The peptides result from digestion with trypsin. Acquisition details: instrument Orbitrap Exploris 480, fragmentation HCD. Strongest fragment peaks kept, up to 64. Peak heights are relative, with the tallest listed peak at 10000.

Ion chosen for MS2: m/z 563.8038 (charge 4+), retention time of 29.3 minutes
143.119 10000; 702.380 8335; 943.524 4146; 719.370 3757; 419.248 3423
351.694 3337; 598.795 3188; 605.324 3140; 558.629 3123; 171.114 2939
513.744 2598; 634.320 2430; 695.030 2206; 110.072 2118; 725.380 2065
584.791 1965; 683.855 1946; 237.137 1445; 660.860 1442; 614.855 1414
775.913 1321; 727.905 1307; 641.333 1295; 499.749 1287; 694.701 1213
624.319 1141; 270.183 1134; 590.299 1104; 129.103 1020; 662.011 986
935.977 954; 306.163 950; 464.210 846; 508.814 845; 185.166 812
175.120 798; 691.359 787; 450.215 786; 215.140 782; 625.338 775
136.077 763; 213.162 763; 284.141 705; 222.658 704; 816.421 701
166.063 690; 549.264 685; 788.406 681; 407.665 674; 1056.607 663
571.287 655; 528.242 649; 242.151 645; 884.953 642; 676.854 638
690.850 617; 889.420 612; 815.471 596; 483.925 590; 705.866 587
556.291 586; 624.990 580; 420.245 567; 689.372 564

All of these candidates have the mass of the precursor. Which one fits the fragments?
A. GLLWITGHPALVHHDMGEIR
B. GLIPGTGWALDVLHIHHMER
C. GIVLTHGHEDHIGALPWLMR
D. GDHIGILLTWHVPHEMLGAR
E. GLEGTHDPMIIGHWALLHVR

Final answer: C, GIVLTHGHEDHIGALPWLMR.

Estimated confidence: 99%
Peak labels:
110.07 → imm(H)
143.12 → a_2
171.11 → b_2
175.12 → y_1
185.17 → IV-28 internal
213.16 → IV internal
215.14 → LT internal
242.15 → IGA internal
270.18 → b_3
284.14 → PW internal
306.16 → y_2
351.69 → y_5^2
419.25 → y_3
590.30 → y_15^3
598.80 → b_11^2
605.32 → y_4
683.86 → b_13^2
694.70 → y_18^3
695.03 → y_18^3 13C
702.38 → y_5
719.37 → b_14^2
775.91 → b_15^2
815.47 → y_6
816.42 → y_14^2
943.52 → y_8
1056.61 → y_9